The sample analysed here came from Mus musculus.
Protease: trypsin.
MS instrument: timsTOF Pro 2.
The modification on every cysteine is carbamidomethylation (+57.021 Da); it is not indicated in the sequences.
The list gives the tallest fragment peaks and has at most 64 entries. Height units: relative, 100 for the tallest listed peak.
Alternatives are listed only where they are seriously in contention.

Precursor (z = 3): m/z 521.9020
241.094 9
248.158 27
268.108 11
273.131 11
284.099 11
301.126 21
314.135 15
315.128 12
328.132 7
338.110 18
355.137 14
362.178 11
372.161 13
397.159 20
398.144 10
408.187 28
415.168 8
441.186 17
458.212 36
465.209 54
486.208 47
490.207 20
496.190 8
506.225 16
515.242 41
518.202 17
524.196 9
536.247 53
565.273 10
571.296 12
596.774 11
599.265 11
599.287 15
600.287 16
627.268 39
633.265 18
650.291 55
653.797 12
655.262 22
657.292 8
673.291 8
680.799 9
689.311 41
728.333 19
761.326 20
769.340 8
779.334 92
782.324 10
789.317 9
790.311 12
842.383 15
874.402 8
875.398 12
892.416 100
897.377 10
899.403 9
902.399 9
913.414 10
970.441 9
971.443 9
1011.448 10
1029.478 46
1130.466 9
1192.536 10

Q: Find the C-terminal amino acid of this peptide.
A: K = lysine.

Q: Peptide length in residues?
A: Peptide length = 13 residues.

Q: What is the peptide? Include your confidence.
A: WANYHLENAGCTK (almost certain, 99%)

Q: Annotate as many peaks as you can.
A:
248.158  y(2) +TK
408.187  y(3) +C
465.209  y(4) +G
536.247  y(5) +A
650.291  y(6) +N
779.334  y(7) +E
892.416  y(8) +L
1029.478  y(9) +H
515.242  y(9)++
1192.536  y(10) +Y
596.774  y(10)++
653.797  y(11)++ +N
689.311  y(12)++ +A
372.161  b(3) +WAN
633.265  y(6)-NH3
761.326  y(7)-H2O
874.402  y(8)-H2O
875.398  y(8)-NH3
680.799  y(12)-NH3++
355.137  b(3)-NH3
518.202  b(4)-NH3
655.262  b(5)-NH3
328.132  b(5)-NH3++
897.377  b(7)-NH3
506.225  b(8)-NH3++
301.126  int. YH
315.128  int. ENA
415.168  int. NYH
486.208  int. ANYH

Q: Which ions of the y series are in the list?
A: y2, y3, y4, y5, y6, y7, y8, y9, y10, y11 and y12.